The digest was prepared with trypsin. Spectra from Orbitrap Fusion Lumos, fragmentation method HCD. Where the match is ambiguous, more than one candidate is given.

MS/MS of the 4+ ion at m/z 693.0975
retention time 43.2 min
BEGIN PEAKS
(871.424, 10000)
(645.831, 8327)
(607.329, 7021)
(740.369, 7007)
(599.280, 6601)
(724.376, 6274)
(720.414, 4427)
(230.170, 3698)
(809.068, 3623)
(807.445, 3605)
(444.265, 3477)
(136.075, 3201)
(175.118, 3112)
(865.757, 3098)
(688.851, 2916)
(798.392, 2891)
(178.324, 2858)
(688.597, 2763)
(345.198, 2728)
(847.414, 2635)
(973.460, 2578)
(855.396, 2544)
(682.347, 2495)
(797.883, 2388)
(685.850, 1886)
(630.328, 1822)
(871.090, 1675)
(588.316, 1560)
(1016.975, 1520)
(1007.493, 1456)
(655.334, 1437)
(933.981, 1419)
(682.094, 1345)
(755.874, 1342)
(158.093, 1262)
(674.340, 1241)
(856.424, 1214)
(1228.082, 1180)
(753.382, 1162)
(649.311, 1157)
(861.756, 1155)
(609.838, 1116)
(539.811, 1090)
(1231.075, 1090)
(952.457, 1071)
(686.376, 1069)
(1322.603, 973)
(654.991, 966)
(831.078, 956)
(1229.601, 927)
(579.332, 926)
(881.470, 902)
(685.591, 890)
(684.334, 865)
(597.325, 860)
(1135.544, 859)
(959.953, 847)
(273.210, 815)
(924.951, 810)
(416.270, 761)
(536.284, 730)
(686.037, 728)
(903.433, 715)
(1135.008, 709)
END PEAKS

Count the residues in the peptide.
Its length is 20 residues.

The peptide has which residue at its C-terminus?
Arginine, written R.

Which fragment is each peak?
136.075 immonium Y
158.093 y1-NH3
175.118 y1
230.170 cleaved tag
345.198 b1
416.270 a2
444.265 b2
536.284 y7 2+
579.332 a3
588.316 b8 2+
599.280 y5
607.329 b3
630.328 y9 2+
645.831 b9 2+
654.991 y15 3+
674.340 b10 2+
686.037 b14 3+
686.376 b14 3+ 13C
688.597 p-H2O 4+
688.851 p-NH3 4+
720.414 b4
724.376 b15 3+
740.369 y11 2+
753.382 b16 3+
755.874 b11 2+
797.883 y12 2+
798.392 y12 2+ 13C
807.445 b5
809.068 y19 3+
855.396 y13 2+
865.757 b19 3+
973.460 y15-NH3 2+
1016.975 y16-NH3 2+

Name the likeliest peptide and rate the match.
[TMT6plex]-DVYLSPRDDGYSTK[TMT6plex]DSYSSR
How sure: confident